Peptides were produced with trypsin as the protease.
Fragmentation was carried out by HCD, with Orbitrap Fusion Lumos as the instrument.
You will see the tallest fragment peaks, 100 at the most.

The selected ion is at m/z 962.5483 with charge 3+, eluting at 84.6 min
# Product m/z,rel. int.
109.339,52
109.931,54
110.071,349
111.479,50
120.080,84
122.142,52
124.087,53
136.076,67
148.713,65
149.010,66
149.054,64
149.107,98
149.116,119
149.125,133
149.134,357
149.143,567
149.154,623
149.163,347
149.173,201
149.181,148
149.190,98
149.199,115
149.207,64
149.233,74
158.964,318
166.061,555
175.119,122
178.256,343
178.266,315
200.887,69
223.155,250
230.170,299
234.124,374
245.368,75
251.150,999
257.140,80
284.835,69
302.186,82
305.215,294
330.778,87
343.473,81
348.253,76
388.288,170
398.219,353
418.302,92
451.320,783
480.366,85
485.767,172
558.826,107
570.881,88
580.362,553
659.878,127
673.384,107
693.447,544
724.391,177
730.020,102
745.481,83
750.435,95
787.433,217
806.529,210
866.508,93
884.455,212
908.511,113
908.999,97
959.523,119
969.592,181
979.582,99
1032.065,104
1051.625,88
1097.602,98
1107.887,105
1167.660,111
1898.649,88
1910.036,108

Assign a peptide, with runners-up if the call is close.
IHFGATGK[TMTpro]LASADIETYLLEK[TMTpro] 0.99

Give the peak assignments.
  110.07 H immonium
  120.08 F immonium
  136.08 Y immonium
  223.16 a2+
  251.15 b2+
  305.22 whole tag
  398.22 b3+
  451.32 y1+
  558.83 b8++
  580.36 y2+
  693.45 y3+
  787.43 b13++
  806.53 y4+
  969.59 y5+

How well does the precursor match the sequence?
The error is +1.2 ppm relative to the theoretical m/z of 962.5471.